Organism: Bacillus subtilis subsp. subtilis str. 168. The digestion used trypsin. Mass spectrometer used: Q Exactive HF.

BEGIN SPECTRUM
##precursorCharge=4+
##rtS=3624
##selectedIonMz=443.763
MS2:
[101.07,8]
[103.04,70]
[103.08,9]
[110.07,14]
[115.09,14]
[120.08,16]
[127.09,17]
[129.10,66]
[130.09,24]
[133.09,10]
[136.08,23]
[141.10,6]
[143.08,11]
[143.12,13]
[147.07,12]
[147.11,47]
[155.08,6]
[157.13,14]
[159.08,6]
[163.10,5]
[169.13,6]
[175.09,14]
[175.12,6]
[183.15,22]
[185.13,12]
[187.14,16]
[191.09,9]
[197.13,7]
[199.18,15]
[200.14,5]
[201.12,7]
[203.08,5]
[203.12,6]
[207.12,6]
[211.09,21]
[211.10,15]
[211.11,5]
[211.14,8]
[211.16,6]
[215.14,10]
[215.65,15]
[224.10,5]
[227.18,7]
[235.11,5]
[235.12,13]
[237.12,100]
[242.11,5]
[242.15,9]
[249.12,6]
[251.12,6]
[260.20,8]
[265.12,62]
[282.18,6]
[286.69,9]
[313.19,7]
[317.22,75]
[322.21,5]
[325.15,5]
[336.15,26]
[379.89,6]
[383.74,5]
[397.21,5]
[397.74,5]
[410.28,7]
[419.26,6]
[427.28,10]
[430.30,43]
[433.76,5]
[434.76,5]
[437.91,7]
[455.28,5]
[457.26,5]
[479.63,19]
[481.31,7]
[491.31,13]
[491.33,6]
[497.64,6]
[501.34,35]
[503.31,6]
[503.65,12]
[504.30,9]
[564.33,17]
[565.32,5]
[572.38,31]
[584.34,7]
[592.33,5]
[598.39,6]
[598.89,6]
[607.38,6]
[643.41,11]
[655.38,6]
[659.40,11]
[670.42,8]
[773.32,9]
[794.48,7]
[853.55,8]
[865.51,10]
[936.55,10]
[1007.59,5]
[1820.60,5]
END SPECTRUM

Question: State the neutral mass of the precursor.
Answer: From (m/z − 1.00728) × 4 we get 1771.023 Da.

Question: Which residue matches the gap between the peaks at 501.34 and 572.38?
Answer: The two peaks differ by 71.04; this matches alanine (A), residue mass 71.04.

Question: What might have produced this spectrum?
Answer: TYAPGSTIKPIAAAIGIK - 99%

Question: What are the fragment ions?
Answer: 147.11 [y1] | 260.20 [y2] | 317.22 [y3] | 430.30 [y4] | 215.65 [y4²⁺] | 501.34 [y5] | 572.38 [y6] | 286.69 [y6²⁺] | 643.41 [y7] | 322.21 [y7²⁺] | 853.55 [y9] | 427.28 [y9²⁺] | 491.33 [y10²⁺] | 598.39 [y12²⁺] | 670.42 [y14²⁺] | 479.63 [y15³⁺] | 503.31 [y16³⁺] | 265.12 [b2] | 336.15 [b3] | 565.32 [b11²⁺] | 129.10 [y1-H2O] | 130.09 [y1-NH3] | 237.12 [a2] | 115.09 [int AA-CO] | 127.09 [int PG-CO] | 143.08 [int AA] | 155.08 [int PG] | 157.13 [int IA-CO] | 183.15 [int PI-CO] | 185.13 [int IA] | 187.14 [int TI-CO] | 197.13 [int TI-H2O] | 211.14 [int PI] | 215.14 [int TI] | 224.10 [int PGS-H2O] | 235.11 [int YA] | 242.11 [int PGS] | 242.15 [int AIG] | 282.18 [int PIA] | 313.19 [int AAIG] | 410.28 [int KPIA] | 584.34 [int PGSTIK] | 136.08 [immonium Y] | 598.89 [y12²⁺+i]